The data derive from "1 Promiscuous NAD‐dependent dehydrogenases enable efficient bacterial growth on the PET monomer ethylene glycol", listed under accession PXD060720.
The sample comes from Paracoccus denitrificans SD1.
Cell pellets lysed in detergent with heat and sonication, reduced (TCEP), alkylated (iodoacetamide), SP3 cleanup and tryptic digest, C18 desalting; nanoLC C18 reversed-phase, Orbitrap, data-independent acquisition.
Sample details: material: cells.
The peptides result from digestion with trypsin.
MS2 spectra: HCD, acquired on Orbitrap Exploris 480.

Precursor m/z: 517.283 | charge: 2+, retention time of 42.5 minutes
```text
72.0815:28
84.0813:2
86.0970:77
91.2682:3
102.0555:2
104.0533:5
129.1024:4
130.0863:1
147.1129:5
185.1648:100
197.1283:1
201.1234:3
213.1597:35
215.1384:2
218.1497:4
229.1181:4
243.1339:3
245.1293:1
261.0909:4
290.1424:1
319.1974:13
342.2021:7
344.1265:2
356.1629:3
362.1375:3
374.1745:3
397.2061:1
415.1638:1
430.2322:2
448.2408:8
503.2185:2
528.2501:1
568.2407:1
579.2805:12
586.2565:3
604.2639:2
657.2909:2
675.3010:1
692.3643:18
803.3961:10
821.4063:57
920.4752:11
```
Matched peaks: 185.1648 a2 | 86.0970 immonium L/I | 821.4063 y7 | 213.1597 b2 | 72.0815 immonium V | 692.3643 y6 | 319.1974 y3 | 579.2805 y5 | 920.4752 y8 | 803.3961 y7-18 | 448.2408 y4 | 342.2021 b3 | 147.1129 y1 | 104.0533 immonium M | 129.1024 y1-18 | 261.0909 int. ME | 218.1497 y2 | 229.1181 int. VE | 243.1339 int. EL | 201.1234 y2-17 | 356.1629 int. ELM-18 | 374.1745 int. ELM | 362.1375 int. MET | 215.1384 int. EL-28 | 102.0555 immonium E | 430.2322 y4-18 | 503.2185 int. ELME | 84.0813 immonium K-17 | 344.1265 int. MET-18 | 130.0863 y1-17 | 245.1293 int. LM | 290.1424 y5^2
Ranking:
1. LVELMETAK (confidence 0.99)
Modifications: none; Molecular formula: C45H80N10O15S; Cleavages seen: 8 of 8; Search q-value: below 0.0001; Source protein: Acetolactate synthase (Pden_2169, A1B417); Taxon: Paracoccus denitrificans; Precursor neutral mass: 1032.551 Da; Order taken from the database: none